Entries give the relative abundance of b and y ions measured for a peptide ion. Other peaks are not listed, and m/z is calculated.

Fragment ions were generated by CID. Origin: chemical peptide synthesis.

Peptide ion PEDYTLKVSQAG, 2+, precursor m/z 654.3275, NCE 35
(1210.595 m/z, 9) [y11]
(1161.579 m/z, 13) [b10]
(1081.552 m/z, 84) [y10]
(1033.520 m/z, 18) [b9]
(966.525 m/z, 22) [y9]
(946.488 m/z, 31) [b8]
(847.420 m/z, 29) [b7]
(803.462 m/z, 42) [y8]
(719.325 m/z, 45) [b6]
(702.414 m/z, 40) [y7]
(616.812 m/z, 20) [b11^2]
(606.241 m/z, 36) [b5]
(605.801 m/z, 100) [y11^2]
(589.330 m/z, 49) [y6]
(581.293 m/z, 45) [b10^2]
(541.280 m/z, 13) [y10^2]
(517.264 m/z, 7) [b9^2]
(505.193 m/z, 24) [b4]
(483.766 m/z, 4) [y9^2]
(461.235 m/z, 13) [y5]
(424.213 m/z, 4) [b7^2]
(362.167 m/z, 9) [y4]
(342.130 m/z, 33) [b3]
(275.135 m/z, 7) [y3]
(227.103 m/z, 11) [b2]

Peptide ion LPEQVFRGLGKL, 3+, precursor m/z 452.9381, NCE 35
(622.362 m/z, 100) [y11^2]
(613.356 m/z, 11) [b11^2]
(573.835 m/z, 34) [y10^2]
(509.314 m/z, 9) [y9^2]
(445.285 m/z, 5) [y8^2]
(435.745 m/z, 11) [b7^2]
(395.750 m/z, 9) [y7^2]
(211.144 m/z, 5) [b2]

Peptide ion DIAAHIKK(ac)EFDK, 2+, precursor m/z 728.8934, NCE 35
(1310.674 m/z, 32) [b11]
(1228.668 m/z, 28) [y10]
(1195.647 m/z, 20) [b10]
(1157.631 m/z, 16) [y9]
(1086.594 m/z, 40) [y8]
(1048.579 m/z, 41) [b9]
(949.535 m/z, 51) [y7]
(919.536 m/z, 8) [b8]
(836.451 m/z, 61) [y6]
(749.430 m/z, 19) [b7]
(708.356 m/z, 59) [y5]
(671.380 m/z, 98) [y11^2]
(655.841 m/z, 90) [b11^2]
(621.336 m/z, 63) [b6]
(614.838 m/z, 100) [y10^2]
(598.327 m/z, 43) [b10^2]
(579.319 m/z, 40) [y9^2]
(543.801 m/z, 63) [y8^2]
(538.251 m/z, 14) [y4]
(524.793 m/z, 13) [b9^2]
(508.251 m/z, 37) [b5]
(475.271 m/z, 11) [y7^2]
(460.272 m/z, 12) [b8^2]
(418.729 m/z, 4) [y6^2]
(409.208 m/z, 22) [y3]
(375.219 m/z, 2) [b7^2]
(371.193 m/z, 16) [b4]
(311.171 m/z, 3) [b6^2]
(300.155 m/z, 21) [b3]
(262.140 m/z, 11) [y2]
(229.118 m/z, 5) [b2]

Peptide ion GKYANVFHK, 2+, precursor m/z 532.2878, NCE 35
(917.463 m/z, 31) [b8]
(878.452 m/z, 100) [y7]
(780.404 m/z, 12) [b7]
(715.389 m/z, 48) [y6]
(644.352 m/z, 21) [y5]
(633.336 m/z, 9) [b6]
(503.777 m/z, 31) [y8^2]
(459.235 m/z, 10) [b8^2]
(439.730 m/z, 9) [y7^2]
(431.240 m/z, 14) [y3]
(420.224 m/z, 12) [b4]
(349.187 m/z, 17) [b3]
(284.172 m/z, 7) [y2]
(186.124 m/z, 22) [b2]

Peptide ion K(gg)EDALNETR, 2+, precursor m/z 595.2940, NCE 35
(1015.469 m/z, 7) [b8]
(947.443 m/z, 15) [y8]
(914.421 m/z, 37) [b7]
(818.400 m/z, 100) [y7]
(785.379 m/z, 12) [b6]
(703.373 m/z, 40) [y6]
(671.336 m/z, 31) [b5]
(632.336 m/z, 32) [y5]
(558.252 m/z, 37) [b4]
(519.252 m/z, 51) [y4]
(508.238 m/z, 16) [b8^2]
(487.215 m/z, 32) [b3]
(474.225 m/z, 5) [y8^2]
(457.714 m/z, 13) [b7^2]
(405.209 m/z, 19) [y3]
(372.188 m/z, 35) [b2]
(352.190 m/z, 1) [y6^2]
(336.172 m/z, 2) [b5^2]
(279.630 m/z, 2) [b4^2]
(276.167 m/z, 34) [y2]
(260.130 m/z, 2) [y4^2]
(175.119 m/z, 4) [y1]

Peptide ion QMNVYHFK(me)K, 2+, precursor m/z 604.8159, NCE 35
(1080.566 m/z, 2) [y8]
(1062.519 m/z, 3) [b8]
(949.525 m/z, 5) [y7]
(920.408 m/z, 1) [b7]
(835.482 m/z, 3) [y6]
(773.340 m/z, 1) [b6]
(736.414 m/z, 7) [y5]
(573.351 m/z, 21) [y4]
(540.787 m/z, 100) [y8^2]
(531.763 m/z, 9) [b8^2]
(475.266 m/z, 3) [y7^2]
(473.218 m/z, 2) [b4]
(436.292 m/z, 3) [y3]
(418.245 m/z, 2) [y6^2]
(260.106 m/z, 1) [b2]

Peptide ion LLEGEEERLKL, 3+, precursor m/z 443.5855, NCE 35
(608.333 m/z, 15) [y10^2]
(599.327 m/z, 3) [b10^2]
(551.791 m/z, 100) [y9^2]
(487.269 m/z, 12) [y8^2]
(356.218 m/z, 2) [b3]
(329.716 m/z, 3) [y5^2]
(227.175 m/z, 15) [b2]

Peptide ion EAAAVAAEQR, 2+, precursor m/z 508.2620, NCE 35
(841.405 m/z, 17) [b9]
(815.437 m/z, 7) [y8]
(744.400 m/z, 11) [y7]
(713.346 m/z, 3) [b8]
(673.363 m/z, 30) [y6]
(584.304 m/z, 7) [b7]
(574.294 m/z, 100) [y5]
(513.267 m/z, 1) [b6]
(503.257 m/z, 7) [y4]
(443.741 m/z, 9) [y9^2]
(442.230 m/z, 26) [b5]
(432.220 m/z, 21) [y3]
(408.222 m/z, 5) [y8^2]
(372.704 m/z, 2) [y7^2]
(343.161 m/z, 9) [b4]
(337.185 m/z, 1) [y6^2]
(303.178 m/z, 16) [y2]
(272.124 m/z, 6) [b3]
(201.087 m/z, 3) [b2]
(175.119 m/z, 9) [y1]

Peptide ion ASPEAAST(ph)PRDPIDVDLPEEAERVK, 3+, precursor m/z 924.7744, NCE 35
(1702.732 m/z, 4) [b16]
(1587.705 m/z, 1) [b15]
(1488.637 m/z, 3) [b14]
(1399.706 m/z, 1) [y12]
(1373.610 m/z, 1) [b13]
(1351.139 m/z, 1) [y24^2]
(1313.605 m/z, 8) [b24^2]
(1307.623 m/z, 6) [y23^2]
(1284.679 m/z, 7) [y11]
(1264.071 m/z, 4) [b23^2]
(1260.526 m/z, 4) [b12]
(1259.097 m/z, 10) [y22^2]
(1194.576 m/z, 11) [y21^2]
(1185.611 m/z, 7) [y10]
(1163.473 m/z, 17) [b11]
(1159.057 m/z, 4) [y20^2]
(1123.539 m/z, 6) [y19^2]
(1121.499 m/z, 3) [b21^2]
(1085.981 m/z, 3) [b20^2]
(1080.023 m/z, 3) [y18^2]
(1070.584 m/z, 7) [y9]
(1048.446 m/z, 10) [b10]
(1021.459 m/z, 4) [b19^2]
(989.516 m/z, 96) [y17^2]
(957.500 m/z, 30) [y8]
(956.938 m/z, 1) [b18^2]
(940.989 m/z, 6) [y16^2]
(908.412 m/z, 30) [b17^2]
(892.345 m/z, 100) [b9]
(862.939 m/z, 18) [y15^2]
(860.447 m/z, 14) [y7]
(805.425 m/z, 24) [y14^2]
(795.292 m/z, 8) [b8]
(794.356 m/z, 10) [b15^2]
(756.899 m/z, 3) [y13^2]
(731.405 m/z, 10) [y6]
(700.357 m/z, 6) [y12^2]
(687.308 m/z, 3) [b13^2]
(642.843 m/z, 20) [y11^2]
(630.766 m/z, 3) [b12^2]
(614.278 m/z, 6) [b7]
(602.362 m/z, 8) [y5]
(593.309 m/z, 6) [y10^2]
(582.240 m/z, 1) [b11^2]
(535.796 m/z, 24) [y9^2]
(531.325 m/z, 6) [y4]
(527.246 m/z, 8) [b6]
(524.727 m/z, 1) [b10^2]
(479.254 m/z, 15) [y8^2]
(456.209 m/z, 4) [b5]
(430.727 m/z, 3) [y7^2]
(402.282 m/z, 3) [y3]
(385.172 m/z, 4) [b4]

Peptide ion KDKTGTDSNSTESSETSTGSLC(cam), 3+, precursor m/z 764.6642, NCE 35
(1057.472 m/z, 100) [b21^2]
(1028.420 m/z, 2) [y10]
(1000.930 m/z, 23) [b20^2]
(957.414 m/z, 4) [b19^2]
(928.903 m/z, 5) [b18^2]
(878.379 m/z, 4) [b17^2]
(834.863 m/z, 4) [b16^2]
(784.340 m/z, 3) [b15^2]
(746.368 m/z, 5) [b7]
(725.313 m/z, 2) [y7]
(719.818 m/z, 1) [b14^2]
(676.302 m/z, 3) [b13^2]
(632.786 m/z, 4) [b12^2]
(624.266 m/z, 2) [y6]
(537.234 m/z, 1) [y5]
(292.133 m/z, 2) [y2]

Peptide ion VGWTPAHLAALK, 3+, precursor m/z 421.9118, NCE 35
(820.504 m/z, 8) [y8]
(582.830 m/z, 100) [y11^2]
(559.311 m/z, 4) [b11^2]
(554.319 m/z, 82) [y10^2]
(515.355 m/z, 2) [y5]
(461.279 m/z, 32) [y9^2]
(444.224 m/z, 3) [b4]
(410.756 m/z, 21) [y8^2]
(402.271 m/z, 2) [y4]
(343.176 m/z, 3) [b3]
(326.711 m/z, 2) [y6^2]
(157.097 m/z, 8) [b2]
(130.602 m/z, 1) [y2^2]